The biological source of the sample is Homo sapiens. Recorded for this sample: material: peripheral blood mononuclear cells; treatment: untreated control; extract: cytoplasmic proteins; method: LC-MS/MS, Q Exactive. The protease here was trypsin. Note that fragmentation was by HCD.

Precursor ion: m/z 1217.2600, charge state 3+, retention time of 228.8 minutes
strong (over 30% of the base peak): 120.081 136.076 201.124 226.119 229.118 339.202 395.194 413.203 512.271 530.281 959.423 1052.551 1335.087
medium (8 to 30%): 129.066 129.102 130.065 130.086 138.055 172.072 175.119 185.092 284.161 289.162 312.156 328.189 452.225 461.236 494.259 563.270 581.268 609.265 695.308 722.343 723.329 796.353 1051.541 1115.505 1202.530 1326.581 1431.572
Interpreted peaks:
- 175.12: y1
- 289.16: y3
- 452.23: y4
- 581.27: y5
- 695.31: y6
- 796.35: y7
- 959.42: y8
- 1115.51: y10
- 1202.53: y11
- 229.12: b2
- 530.28: b5
- 312.16: b3-H2O
- 413.20: b4-H2O
- 512.27: b5-H2O
- 201.12: a2
- 226.12: int. PQ
- 339.20: int. IPQ
- 609.27: int. PPDNAN
- 136.08: imm Y
Candidate peptides: {"DITTVIPQIPPDNANIIEC(cam)IDNSGVYTNEYGGR with an M+1 precursor": 0.45, "DITTVIPQIPPDNANIIEC(cam)IDN(deam)SGVYTNEYGGR": 0.15, "DITTVIPQIPPDNAN(deam)IIEC(cam)IDNSGVYTNEYGGR": 0.15, "DITTVIPQIPPDN(deam)ANIIEC(cam)IDNSGVYTNEYGGR": 0.10}
Protein match: Desmoglein-1 (DSG1, Q02413)
Protein positions: 608-640